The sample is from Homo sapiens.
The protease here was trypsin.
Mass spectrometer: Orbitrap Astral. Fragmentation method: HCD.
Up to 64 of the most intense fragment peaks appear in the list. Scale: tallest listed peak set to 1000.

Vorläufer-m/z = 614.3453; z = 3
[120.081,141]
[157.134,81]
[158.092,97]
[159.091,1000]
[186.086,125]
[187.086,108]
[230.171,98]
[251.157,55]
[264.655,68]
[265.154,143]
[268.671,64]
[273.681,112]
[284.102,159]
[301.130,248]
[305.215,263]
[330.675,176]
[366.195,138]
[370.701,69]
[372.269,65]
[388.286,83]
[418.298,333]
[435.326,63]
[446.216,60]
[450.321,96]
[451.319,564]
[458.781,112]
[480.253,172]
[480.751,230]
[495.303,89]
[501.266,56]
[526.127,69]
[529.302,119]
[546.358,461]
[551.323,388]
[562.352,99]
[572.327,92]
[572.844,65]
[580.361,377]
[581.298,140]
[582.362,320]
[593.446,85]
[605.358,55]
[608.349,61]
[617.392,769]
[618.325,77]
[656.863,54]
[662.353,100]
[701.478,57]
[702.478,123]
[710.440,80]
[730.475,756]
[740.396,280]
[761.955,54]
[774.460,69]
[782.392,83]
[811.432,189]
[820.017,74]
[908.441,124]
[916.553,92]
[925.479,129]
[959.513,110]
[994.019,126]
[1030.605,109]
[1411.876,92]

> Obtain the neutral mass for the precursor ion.
Result 1840.014 Da; calc: (m/z − 1.00728) × 3.

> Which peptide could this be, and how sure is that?
[TMTpro]-LQALWNAC[Carbamidomethyl]EK[TMTpro] (confident, 99%)

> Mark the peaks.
[(451.319, "y1"), (580.361, "y2"), (740.396, "y3"), (370.701, "y3 2+"), (811.432, "y4"), (925.479, "y5"), (418.298, "b1"), (546.358, "b2"), (617.392, "b3"), (730.475, "b4"), (916.553, "b5"), (1030.605, "b6"), (562.352, "y2-H2O"), (908.441, "y5-NH3"), (608.349, "precursor-H2O 3+"), (158.092, "NA-CO internal"), (186.086, "NA internal"), (301.130, "WN internal"), (159.091, "W immonium"), (305.215, "whole tag")]

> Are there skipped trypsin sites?
No.

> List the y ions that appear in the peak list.
y1, y2, y3, y4 and y5.

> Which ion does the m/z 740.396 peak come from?
What appears at m/z 740.396 is y3, namely the last 3 residues (CEK), charge 1+.

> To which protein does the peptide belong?
Rho GTPase-activating protein 44 (ARHGAP44, Q17R89), residues 360 to 369.